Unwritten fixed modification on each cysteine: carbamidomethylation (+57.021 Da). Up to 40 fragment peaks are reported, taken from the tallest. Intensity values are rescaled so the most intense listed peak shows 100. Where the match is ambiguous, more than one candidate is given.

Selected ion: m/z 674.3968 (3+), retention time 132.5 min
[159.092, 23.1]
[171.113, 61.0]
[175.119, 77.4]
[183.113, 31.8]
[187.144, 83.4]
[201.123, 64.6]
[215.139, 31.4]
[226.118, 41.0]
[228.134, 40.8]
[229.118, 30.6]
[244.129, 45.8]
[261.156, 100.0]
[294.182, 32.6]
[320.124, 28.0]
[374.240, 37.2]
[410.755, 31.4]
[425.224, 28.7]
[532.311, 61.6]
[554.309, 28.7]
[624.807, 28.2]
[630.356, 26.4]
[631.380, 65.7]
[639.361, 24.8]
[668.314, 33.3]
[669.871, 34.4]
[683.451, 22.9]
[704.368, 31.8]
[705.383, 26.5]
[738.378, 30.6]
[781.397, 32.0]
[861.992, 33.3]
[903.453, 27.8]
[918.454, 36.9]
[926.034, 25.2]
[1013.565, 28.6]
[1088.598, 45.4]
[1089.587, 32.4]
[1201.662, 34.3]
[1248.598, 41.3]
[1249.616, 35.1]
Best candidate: AVKTVLAHLENTIVSALNK
Assignment confidence: 99%
Matched intensity: 59% | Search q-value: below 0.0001 | Source protein: Histone-like DNA-binding protein (Rmet_4742, Q1LE22) | Location: 152-170 | Residues whose order the peaks leave open: A1-V2, T4-L6, E10-T12, S15-A16, N18-K19
Fragment assignments: 261.156 (y2), 374.240 (y3), 532.311 (y5), 631.380 (y6), 1088.598 (y10), 1201.662 (y11), 669.871 (y12^2), 705.383 (y13^2), 861.992 (y16^2), 926.034 (y17^2), 171.113 (b2), 683.451 (b7), 410.755 (b8^2), 639.361 (b12^2), 244.129 (y2-17), 630.356 (b12-18^2), 183.113 (int(TV-18)), 187.144 (int(TI-28)), 201.123 (int(TV)), 215.139 (int(TI)), 228.134 (int(LN))

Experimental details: Sample organism: Cupriavidus metallidurans CH34. Cupriavidus metallidurans CH34 and its plasmid-free derivative AE104 were challenged with a toxic metal mix or starved of metals with EDTA and compared with untreated controls. Label-free bottom-up proteomics measured the proteome changes after 3 hours (1.5 cell duplications), in soluble and membrane fractions. Recorded for this sample: medium: Tris-buffered mineral salt medium with sodium gluconate. The digestion used trypsin. MS2 spectra: HCD, acquired on Orbitrap Exploris 480.